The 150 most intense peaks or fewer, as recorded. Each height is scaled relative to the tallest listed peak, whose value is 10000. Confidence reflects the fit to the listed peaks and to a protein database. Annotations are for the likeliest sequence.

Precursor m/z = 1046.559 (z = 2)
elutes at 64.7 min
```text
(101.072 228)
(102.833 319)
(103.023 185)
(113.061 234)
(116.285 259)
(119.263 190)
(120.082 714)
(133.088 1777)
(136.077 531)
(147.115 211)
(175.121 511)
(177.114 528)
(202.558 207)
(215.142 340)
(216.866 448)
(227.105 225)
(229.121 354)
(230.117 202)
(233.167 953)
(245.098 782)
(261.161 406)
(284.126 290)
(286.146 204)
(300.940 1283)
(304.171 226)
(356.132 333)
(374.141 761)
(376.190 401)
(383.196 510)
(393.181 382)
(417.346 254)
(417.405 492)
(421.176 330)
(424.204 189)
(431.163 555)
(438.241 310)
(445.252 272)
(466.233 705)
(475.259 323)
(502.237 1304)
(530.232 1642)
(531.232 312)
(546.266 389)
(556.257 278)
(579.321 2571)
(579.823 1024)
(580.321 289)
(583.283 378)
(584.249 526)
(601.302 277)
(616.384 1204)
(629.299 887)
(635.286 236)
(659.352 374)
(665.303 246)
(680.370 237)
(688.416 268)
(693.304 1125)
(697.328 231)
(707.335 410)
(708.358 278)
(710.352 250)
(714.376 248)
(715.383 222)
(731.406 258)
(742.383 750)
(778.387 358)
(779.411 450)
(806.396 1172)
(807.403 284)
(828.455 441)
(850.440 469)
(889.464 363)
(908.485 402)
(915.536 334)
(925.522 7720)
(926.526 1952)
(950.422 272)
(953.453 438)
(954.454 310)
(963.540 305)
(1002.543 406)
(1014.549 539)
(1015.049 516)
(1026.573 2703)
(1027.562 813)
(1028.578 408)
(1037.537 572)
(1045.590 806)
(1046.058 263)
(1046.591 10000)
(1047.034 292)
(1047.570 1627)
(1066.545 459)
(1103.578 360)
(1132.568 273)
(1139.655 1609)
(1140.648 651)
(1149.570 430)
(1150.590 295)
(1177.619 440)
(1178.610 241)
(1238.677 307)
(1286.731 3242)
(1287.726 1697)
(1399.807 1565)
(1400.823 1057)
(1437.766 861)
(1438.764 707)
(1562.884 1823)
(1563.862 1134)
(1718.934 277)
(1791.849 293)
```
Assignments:
y1	175.121
y5	616.384
y6	731.406
y7	828.455
y8	925.522
y9	1026.573
y10	1139.655
y11	1286.731
y12	1399.807
y13	1562.884
y15	1718.934
b2	245.098
b3	374.141
b4	431.163
b5	530.232
b6	693.304
b7	806.396
b8	953.453
b9	1066.545
y6-NH3	714.376
y8-NH3	908.485
b3-H2O	356.132
b5-CH4SO	466.233
b6-CH4SO	629.299
b7-CH4SO	742.383
b9-CH4SO	1002.543
b10-H2O	1149.570
a5	502.237
a6	665.303
a7	778.387
precursor-CH4SO²⁺	1014.549
precursor-H2O²⁺	1037.537
internal LT	215.142
internal PE	227.105
internal DL	229.121
internal IF-CO	233.167
internal IF	261.161
internal PEG	284.126
internal PEGV	383.196
internal PEGVYI	659.352
immonium F	120.082
immonium Y	136.077
b5 isotope	531.232
y6-NH3 isotope	715.383
b7 isotope	807.403
y8 isotope	926.526
b8 isotope	954.454
precursor-CH4SO²⁺ isotope	1015.049
y11 isotope	1287.726
Sequence: M[+15.9949]PEGVYIFLTPPDLTNLR
P(correct): 99%
PTMs: oxidation on M1; Elemental formula: C96H150N22O28S; Monoisotopic mass: 2091.0711 Da; Share of listed intensity explained: 53%; Backbone bonds with an ion: 13 of 17; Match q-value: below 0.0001; Observed mass: 2091.103 Da

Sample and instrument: The sample: material: bacterial cells; medium: meat simulation medium; time: exponential growth phase. Cleaved with trypsin. MS/MS on Q Exactive HF-X, fragmentation by HCD.